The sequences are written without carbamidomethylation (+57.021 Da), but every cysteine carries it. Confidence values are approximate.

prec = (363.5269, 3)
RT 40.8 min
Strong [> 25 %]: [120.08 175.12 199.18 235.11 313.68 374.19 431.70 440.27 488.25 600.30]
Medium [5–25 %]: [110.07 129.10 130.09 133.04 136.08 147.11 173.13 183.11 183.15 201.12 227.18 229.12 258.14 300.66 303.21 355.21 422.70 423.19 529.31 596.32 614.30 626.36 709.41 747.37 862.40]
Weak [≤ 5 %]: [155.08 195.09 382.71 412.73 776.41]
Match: LIDFCHKR
How sure: 99%
Formula: C48H77N15O12S | Theoretical neutral mass: 1087.5597 Da | Precursor mass error: -0.7 ppm | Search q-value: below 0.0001
Fragment assignments:
Imm-H 110.07
Imm-F 120.08
Imm-C(cam) 133.04
y1 175.12
a2 199.18
int(ID-CO) 201.12
b2 227.18
int(ID) 229.12
y4²⁺ 300.66
y2 303.21
y5²⁺ 374.19
y6-H2O²⁺ 422.70
y6-NH3²⁺ 423.19
y6²⁺ 431.70
y3 440.27
y7²⁺ 488.25
y4 600.30
y5 747.37
y6 862.40

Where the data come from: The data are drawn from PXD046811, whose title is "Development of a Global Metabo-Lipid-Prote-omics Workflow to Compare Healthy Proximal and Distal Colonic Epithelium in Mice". This one is from Mus musculus. Sample details: genotype: wild type; health: healthy. The peptides result from digestion with trypsin. The spectra come from Q Exactive HF-X, and fragmentation was by HCD.